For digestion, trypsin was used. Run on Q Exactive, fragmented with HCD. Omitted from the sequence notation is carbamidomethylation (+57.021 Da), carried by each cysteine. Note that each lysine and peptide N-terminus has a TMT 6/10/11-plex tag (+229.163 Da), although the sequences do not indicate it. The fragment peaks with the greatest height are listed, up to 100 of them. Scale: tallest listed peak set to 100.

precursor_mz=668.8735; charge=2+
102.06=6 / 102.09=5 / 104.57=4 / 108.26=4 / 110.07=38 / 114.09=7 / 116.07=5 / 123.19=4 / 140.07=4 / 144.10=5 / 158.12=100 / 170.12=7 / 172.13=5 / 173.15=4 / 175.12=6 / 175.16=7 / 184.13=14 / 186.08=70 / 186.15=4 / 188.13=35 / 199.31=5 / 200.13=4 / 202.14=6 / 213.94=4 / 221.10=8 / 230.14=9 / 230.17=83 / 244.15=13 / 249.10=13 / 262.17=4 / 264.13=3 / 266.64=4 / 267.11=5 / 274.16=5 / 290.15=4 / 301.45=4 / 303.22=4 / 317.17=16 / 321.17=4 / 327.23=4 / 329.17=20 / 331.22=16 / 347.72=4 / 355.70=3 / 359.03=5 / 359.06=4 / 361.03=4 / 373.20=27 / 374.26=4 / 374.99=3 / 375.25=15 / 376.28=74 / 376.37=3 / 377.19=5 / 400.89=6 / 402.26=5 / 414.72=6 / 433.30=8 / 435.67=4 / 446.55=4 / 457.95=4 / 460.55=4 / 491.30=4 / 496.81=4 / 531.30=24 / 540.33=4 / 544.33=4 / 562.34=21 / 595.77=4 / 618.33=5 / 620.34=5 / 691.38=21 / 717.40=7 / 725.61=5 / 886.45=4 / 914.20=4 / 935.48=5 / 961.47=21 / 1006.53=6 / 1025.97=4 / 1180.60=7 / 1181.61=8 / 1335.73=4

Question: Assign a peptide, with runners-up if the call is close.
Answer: TAESVEDK
Est. probability: 99%

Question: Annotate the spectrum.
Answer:
102.06  imm E
230.17  whole tag
303.22  a1
331.22  b1
374.26  a2
376.28  y1
402.26  b2
491.30  y2
531.30  b3
618.33  b4
620.34  y3
717.40  b5
961.47  b7
1006.53  y7

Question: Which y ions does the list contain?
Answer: y1, y2, y3 and y7.

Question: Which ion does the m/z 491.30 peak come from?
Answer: The peak at m/z 491.30 belongs to y2, i.e. the last 2 residues (DK), charge 1+.

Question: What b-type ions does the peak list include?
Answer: b1, b2, b3, b4, b5 and b7.